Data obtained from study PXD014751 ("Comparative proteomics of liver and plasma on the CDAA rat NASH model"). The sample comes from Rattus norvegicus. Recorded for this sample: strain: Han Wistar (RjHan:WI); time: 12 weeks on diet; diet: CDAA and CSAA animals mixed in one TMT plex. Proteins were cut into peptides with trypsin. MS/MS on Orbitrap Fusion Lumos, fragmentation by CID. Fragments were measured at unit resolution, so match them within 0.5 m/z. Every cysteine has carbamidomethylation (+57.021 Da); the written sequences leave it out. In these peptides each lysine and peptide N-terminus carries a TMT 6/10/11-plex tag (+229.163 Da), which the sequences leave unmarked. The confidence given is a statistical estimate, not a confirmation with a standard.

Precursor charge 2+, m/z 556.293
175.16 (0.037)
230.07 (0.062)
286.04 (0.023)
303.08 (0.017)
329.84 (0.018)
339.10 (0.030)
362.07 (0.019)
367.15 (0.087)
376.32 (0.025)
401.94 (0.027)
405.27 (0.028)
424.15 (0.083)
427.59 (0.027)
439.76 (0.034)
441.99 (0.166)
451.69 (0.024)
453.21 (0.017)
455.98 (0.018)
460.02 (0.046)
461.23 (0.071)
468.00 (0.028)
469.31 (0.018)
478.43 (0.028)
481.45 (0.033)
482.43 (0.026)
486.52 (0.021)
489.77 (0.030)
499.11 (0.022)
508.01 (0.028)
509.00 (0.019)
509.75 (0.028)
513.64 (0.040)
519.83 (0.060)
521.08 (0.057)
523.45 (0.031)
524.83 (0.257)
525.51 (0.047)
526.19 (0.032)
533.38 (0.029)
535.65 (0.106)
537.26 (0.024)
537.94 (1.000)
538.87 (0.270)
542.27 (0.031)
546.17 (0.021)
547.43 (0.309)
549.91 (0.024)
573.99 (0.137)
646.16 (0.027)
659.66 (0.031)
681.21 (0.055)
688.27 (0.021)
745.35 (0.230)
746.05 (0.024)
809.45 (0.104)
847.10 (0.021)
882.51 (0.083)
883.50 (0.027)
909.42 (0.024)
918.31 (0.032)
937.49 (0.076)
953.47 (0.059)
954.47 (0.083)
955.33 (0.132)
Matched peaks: y1 +R at 175.16, y2 +Q at 303.08, y6 at 688.27, y7 +G at 745.35, b1 +H at 367.15, b2 +G at 424.15, b6 at 809.45, b7 +Q at 937.49, y5-17 at 542.27, parent-18^2 at 547.43
First choice: HGEGAQQR 95%
Modified residues: only the fixed ones; Chemical formula: C42[13C]4H75N16[15N]O15; Monoisotopic mass: 1110.5733 Da; Matched intensity: 21%; Bonds covered: 4 of 7; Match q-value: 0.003; Protein match: Exportin-1 (Xpo1, Q80U96); Location: 37-44; Protein's organism: Rattus norvegicus; Precursor neutral mass: 1110.571 Da; Order not shown by the fragments: E3-Q6